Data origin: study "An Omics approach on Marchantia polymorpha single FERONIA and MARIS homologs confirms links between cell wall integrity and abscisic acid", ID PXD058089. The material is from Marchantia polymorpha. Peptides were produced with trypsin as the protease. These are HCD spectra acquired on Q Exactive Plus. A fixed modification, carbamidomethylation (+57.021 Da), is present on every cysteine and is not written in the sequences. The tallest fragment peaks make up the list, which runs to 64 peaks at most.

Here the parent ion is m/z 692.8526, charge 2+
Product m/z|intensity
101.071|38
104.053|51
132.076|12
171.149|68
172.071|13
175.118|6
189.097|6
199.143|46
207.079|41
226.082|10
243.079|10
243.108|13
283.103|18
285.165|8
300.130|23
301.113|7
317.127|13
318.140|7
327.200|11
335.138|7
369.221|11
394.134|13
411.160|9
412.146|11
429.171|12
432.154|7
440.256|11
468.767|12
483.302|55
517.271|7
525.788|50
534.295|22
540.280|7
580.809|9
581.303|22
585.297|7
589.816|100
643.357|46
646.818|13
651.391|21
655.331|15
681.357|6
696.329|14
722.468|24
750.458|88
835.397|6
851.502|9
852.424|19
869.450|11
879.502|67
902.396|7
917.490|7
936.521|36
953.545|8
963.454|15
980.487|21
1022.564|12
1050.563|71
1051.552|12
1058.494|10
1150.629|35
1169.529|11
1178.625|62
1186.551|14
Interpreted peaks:
207.079  y2 +MG
335.138  y3 +Q
902.396  y9
1058.494  y10 +R
1186.551  y11 +Q
199.143  b2 +VV
327.200  b3 +Q
483.302  b4 +R
651.391  b6 +PA
750.458  b7 +V
879.502  b8 +E
440.256  b8(2+)
936.521  b9 +G
468.767  b9(2+)
1050.563  b10 +N
525.788  b10(2+)
1178.625  b11 +Q
589.816  b11(2+)
655.331  b12(2+) +M
317.127  y3-18
432.154  y4-17
1169.529  y11-17
517.271  b10-17(2+)
580.809  b11-18(2+)
581.303  b11-17(2+)
646.818  b12-17(2+)
171.149  a2
722.468  a7
851.502  a8
1022.564  a10
1150.629  a11
172.071  internal-GN
243.108  internal-NQ
283.103  internal-EGN-18
285.165  internal-QR
300.130  internal-GNQ
301.113  internal-EGN
429.171  internal-EGNQ
101.071  Imm-Q
104.053  Imm-M
Match: VVQRPAVEGNQMG
Estimated probability: 99%
Other possibilities: none in contention
Calculated monoisotopic mass: 1383.6929 Da
Error: -1.6 ppm
Share of listed intensity explained: 79%
Bonds covered: 10 of 12
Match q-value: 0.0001
Taxon: Marchantia polymorpha
Stretches of unproven order: P5-A6